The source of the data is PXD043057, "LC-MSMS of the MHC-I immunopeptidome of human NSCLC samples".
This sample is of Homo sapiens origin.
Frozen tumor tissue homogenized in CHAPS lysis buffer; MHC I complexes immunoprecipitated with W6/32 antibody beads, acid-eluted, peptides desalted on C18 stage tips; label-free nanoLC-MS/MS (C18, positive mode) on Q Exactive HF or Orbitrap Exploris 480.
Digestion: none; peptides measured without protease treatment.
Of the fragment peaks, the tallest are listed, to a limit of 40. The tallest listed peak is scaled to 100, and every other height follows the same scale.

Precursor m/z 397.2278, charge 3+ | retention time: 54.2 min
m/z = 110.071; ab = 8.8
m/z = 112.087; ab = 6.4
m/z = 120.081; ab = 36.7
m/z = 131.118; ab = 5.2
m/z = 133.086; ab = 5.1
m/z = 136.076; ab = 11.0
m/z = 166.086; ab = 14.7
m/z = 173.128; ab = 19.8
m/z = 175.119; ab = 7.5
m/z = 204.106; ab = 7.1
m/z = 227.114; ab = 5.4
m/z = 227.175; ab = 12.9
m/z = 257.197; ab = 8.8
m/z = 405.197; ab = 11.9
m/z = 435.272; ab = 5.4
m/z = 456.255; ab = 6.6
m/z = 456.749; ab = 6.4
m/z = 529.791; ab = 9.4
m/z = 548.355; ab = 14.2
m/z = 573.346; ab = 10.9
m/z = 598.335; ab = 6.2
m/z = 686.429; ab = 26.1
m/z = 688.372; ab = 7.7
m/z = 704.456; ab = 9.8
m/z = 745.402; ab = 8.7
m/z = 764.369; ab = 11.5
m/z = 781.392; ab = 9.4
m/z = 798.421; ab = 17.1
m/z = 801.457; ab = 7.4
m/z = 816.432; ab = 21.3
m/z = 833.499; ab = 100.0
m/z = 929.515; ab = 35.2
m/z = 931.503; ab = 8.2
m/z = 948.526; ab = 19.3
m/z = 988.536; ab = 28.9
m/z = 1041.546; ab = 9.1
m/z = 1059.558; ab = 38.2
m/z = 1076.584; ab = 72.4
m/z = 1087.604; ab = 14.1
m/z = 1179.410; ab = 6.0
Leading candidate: IQDERLRIF
Confidence: 99%
Modifications: none; Calculated mass: 1188.6615 Da; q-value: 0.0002; From protein: Nuclear pore complex protein Nup98-Nup96 (NUP98, P52948); Protein positions: 1391-1399
Peak annotations: imm R-NH3 112.09 | imm F 120.08 | y1 166.09 | y3 435.27 | b7(2+) 456.26 | y8-H2O(2+) 529.79 | y4 548.36 | y5 704.46 | y6 833.50 | y7-NH3 931.50 | y7 948.53 | y8-NH3 1059.56 | y8 1076.58